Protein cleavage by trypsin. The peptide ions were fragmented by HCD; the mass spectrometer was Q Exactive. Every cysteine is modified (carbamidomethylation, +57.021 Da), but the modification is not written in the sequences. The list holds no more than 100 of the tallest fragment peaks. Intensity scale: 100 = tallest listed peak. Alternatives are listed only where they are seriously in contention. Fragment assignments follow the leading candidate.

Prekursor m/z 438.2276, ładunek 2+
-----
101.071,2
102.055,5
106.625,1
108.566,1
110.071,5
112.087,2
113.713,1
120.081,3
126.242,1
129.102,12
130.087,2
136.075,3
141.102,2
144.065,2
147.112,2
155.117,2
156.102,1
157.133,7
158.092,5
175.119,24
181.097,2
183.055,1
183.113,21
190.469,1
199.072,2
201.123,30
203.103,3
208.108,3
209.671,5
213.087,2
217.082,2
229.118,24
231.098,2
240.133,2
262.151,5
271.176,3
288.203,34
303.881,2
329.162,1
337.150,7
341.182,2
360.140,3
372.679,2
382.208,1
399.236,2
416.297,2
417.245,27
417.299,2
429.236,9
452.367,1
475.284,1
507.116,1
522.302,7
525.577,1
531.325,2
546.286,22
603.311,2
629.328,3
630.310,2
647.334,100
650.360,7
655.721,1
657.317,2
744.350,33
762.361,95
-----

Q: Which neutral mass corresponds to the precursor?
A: Computed: 874.441 Da. Method: (m/z − 1.00728) × 2.

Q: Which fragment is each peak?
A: 102.055 imm(E), 112.087 imm(R-NH3), 158.092 y1-NH3, 175.119 y1, 199.072 internal DT-H2O, 201.123 a2, 203.103 internal TE-CO, 213.087 internal TE-H2O, 217.082 internal DT, 229.118 b2, 231.098 internal TE, 271.176 y2-NH3, 288.203 y2, 360.140 internal TEE, 372.679 y6-H2O++, 399.236 y3-H2O, 417.245 y3, 546.286 y4, 629.328 y5-H2O, 630.310 y5-NH3, 647.334 y5, 744.350 y6-H2O, 762.361 y6

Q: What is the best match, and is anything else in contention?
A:
1. LDTEELR - very high

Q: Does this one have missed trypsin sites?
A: Zero.